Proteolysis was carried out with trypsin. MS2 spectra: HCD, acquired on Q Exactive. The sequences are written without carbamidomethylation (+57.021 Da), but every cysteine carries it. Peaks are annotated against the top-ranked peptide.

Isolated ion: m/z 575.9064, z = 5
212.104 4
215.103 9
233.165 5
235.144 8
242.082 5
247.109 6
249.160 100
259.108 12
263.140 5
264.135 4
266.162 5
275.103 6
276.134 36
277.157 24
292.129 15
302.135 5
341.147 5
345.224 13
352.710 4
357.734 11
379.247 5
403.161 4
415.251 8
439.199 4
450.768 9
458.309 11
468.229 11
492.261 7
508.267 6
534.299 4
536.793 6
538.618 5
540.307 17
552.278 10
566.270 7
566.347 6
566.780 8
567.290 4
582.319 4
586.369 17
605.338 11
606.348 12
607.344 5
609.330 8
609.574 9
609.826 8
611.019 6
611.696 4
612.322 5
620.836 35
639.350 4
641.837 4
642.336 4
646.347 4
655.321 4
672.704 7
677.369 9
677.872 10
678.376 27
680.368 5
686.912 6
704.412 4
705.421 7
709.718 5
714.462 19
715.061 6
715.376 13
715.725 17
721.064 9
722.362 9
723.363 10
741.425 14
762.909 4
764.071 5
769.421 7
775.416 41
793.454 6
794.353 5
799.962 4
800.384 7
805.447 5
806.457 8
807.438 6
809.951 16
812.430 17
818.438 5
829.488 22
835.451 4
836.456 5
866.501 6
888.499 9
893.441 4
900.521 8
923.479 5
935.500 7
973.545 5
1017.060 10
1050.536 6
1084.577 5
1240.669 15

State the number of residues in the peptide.
24 residues in total.

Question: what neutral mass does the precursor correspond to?
Take the m/z, subtract 1.00728, multiply what remains by 5, and you get 2874.496 Da.

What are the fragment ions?
y3	345.224
y4	458.309
y5	586.369
y6	714.462
y6^2+	357.734
y7	829.488
y7^2+	415.251
y8	900.521
y8^2+	450.768
y11	1240.669
y11^2+	620.836
y12^2+	677.369
y13^2+	741.425
y14^2+	809.951
y14^3+	540.307
y15^2+	866.501
y16^3+	611.019
y17^2+	973.545
y18^2+	1017.060
y18^3+	678.376
y19^3+	721.064
y20^3+	775.416
b2	277.157
b4	552.278
b12^3+	508.267
b13^2+	818.438
y11-NH3^2+	612.322
a2	249.160
int. PN	212.104
int. DV	215.103
int. QY-CO	264.135
int. HK	266.162
int. FQ	276.134
int. QY	292.129
int. SDV	302.135
int. PNE	341.147
int. IHK	379.247
int. FQY	439.199
y12^2+ iso1	677.872

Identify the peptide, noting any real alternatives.
YIFQYQSDVIHKIPNEAN[+0.9840]KQIGLR, probability 99%

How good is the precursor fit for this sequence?
The calculated m/z comes out at 575.9078, for an error of -2.5 ppm.

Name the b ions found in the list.
b2, b4, b12 and b13.